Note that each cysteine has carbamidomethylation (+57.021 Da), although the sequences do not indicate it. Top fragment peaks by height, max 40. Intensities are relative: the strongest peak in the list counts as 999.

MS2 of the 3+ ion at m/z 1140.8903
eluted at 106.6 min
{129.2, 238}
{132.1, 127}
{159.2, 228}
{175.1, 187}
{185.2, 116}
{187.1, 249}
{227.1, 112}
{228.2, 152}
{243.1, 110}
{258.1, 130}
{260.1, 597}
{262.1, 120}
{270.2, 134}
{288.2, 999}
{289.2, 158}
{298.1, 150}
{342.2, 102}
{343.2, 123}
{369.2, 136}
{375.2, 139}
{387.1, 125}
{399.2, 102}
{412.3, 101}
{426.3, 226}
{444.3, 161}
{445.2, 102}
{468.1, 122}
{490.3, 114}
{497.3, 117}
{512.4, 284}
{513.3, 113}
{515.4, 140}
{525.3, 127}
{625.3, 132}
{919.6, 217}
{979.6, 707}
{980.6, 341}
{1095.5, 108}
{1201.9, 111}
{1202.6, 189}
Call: TWVGVAGTMTTLSALAQNMTEYDPEQIHLSR [0.90]
Mass error: +0.0 ppm; Bonds covered: 9 of 30; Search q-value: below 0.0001; Order taken from the database: T1-W2, V5-D23, P24-Q26
Marked peaks:
{129.2, 238} <?>
{132.1, 127} <?>
{159.2, 228} <W immonium>
{175.1, 187} <y1>
{185.2, 116} <?>
{187.1, 249} <?>
{227.1, 112} <?>
{228.2, 152} <?>
{243.1, 110} <?>
{258.1, 130} <?>
{260.1, 597} <a2>
{262.1, 120} <y2>
{270.2, 134} <b2-H2O>
{288.2, 999} <b2>
{289.2, 158} <?>
{298.1, 150} <?>
{342.2, 102} <?>
{343.2, 123} <?>
{369.2, 136} <b3-H2O>
{375.2, 139} <y3>
{387.1, 125} <b3>
{399.2, 102} <?>
{412.3, 101} <?>
{426.3, 226} <b4-H2O>
{444.3, 161} <b4>
{445.2, 102} <?>
{468.1, 122} <?>
{490.3, 114} <y8²⁺>
{497.3, 117} <?>
{512.4, 284} <y4>
{513.3, 113} <y4 M+1>
{515.4, 140} <a5>
{525.3, 127} <b5-H2O>
{625.3, 132} <y5>
{919.6, 217} <?>
{979.6, 707} <y8>
{980.6, 341} <y8 M+1>
{1095.5, 108} <?>
{1201.9, 111} <?>
{1202.6, 189} <?>

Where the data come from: Source species: Mycolicibacterium smegmatis. Sample details: material: whole cells; medium: Middlebrook 7H9; time: mid-exponential phase (OD600 0.8); genotype: wild type. Proteins were subjected to digestion with trypsin. Acquisition was done on Orbitrap Fusion. Low-resolution MS/MS; allow 0.5 m/z on fragment masses.